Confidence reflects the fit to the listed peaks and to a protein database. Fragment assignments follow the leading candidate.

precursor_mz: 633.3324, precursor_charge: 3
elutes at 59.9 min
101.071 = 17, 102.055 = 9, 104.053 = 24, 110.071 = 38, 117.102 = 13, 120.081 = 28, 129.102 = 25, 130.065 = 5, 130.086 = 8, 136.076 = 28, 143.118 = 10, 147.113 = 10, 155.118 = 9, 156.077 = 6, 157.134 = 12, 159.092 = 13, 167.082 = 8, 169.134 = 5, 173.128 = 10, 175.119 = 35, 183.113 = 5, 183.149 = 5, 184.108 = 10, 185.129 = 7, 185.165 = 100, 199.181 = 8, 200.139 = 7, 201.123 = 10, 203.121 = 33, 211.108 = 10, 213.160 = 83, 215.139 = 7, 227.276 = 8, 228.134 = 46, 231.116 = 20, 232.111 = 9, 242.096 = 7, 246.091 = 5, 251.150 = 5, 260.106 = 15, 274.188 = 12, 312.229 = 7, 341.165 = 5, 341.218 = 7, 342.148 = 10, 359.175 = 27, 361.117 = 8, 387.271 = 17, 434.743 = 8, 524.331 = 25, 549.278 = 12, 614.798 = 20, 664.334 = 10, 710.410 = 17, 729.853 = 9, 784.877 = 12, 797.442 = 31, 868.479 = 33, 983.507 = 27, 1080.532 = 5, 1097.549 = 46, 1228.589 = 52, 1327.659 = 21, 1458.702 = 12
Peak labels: 175.12 -> y1 +R | 274.19 -> y2 +V | 387.27 -> y3 +L | 524.33 -> y4 +H | 710.41 -> y5 +W | 797.44 -> y6 +S | 868.48 -> y7 +A | 434.74 -> y7 2+ | 983.51 -> y8 +D | 1097.55 -> y9 +N | 549.28 -> y9 2+ | 1228.59 -> y10 +M | 614.80 -> y10 2+ | 1327.66 -> y11 +V | 664.33 -> y11 2+ | 1458.70 -> y12 +M | 729.85 -> y12 2+ | 213.16 -> b2 +VL | 312.23 -> b3 +V | 1080.53 -> y9-NH3 | 784.88 -> y13-H2O 2+ | 185.17 -> a2 | 200.14 -> int(VQ-CO) | 203.12 -> int(MV-CO) | 228.13 -> int(VQ) | 231.12 -> int(MV) | 232.11 -> int(QM-CO) | 246.09 -> int(MN) | 251.15 -> int(HL) | 260.11 -> int(QM) | 341.22 -> int(LVQ) | 359.18 -> int(VQM) | 361.12 -> int(MND) | 101.07 -> Q immonium | 104.05 -> M immonium | 110.07 -> H immonium | 159.09 -> W immonium
What it could be:
* VLVQMVMNDASWHLVR - 99%
Elemental formula: C84H136N24O22S2; Calculated mass: 1896.9702 Da; Precursor error: +2.7 ppm; Bonds covered: 14 of 15; Cleavage: one end was not made by the enzyme

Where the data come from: Proteins were proteolysed with trypsin. MS2 fragmentation method: HCD.